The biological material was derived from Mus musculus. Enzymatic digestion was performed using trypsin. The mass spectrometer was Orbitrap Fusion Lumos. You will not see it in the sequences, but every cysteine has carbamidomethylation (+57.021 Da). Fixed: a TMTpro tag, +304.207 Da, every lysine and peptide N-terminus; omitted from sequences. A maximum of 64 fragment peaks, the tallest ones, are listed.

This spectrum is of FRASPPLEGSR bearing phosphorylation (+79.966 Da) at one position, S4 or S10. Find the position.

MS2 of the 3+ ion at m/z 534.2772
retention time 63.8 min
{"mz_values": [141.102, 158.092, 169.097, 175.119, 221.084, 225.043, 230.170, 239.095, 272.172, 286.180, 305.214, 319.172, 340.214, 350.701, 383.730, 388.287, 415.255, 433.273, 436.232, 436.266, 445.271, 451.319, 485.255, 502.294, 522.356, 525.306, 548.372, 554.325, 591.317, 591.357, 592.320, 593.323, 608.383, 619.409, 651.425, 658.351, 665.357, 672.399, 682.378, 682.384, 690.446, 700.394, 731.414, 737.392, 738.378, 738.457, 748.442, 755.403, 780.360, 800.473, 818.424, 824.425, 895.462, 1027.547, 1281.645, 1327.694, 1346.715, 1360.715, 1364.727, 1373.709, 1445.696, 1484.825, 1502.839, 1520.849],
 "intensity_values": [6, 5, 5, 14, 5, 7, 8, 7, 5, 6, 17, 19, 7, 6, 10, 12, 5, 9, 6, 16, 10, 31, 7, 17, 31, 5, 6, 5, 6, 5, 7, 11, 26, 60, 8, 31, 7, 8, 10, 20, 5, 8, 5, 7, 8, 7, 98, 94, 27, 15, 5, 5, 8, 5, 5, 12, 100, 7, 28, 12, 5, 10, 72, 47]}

S4 bears the modification, and the peptide is FRAS(ph)PPLEGSR. The signal assigned to y(3) at 319.172, y(6) at 658.351 and y(7) at 755.403 is compatible with S4 and not with S10.

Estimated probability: 99%
Identified fragments:
748.44	b(4)-H3PO4
755.40	y(7)
658.35	y(6)
608.38	b(2)
319.17	y(3)
305.21	tag ion
175.12	y(1)
738.38	y(7)-NH3
895.46	y(9)-H3PO4
651.43	a(3)
737.39	y(7)-H2O
340.21	b(3)^2
824.43	y(8)-H3PO4
158.09	y(1)-NH3
591.36	b(2)-NH3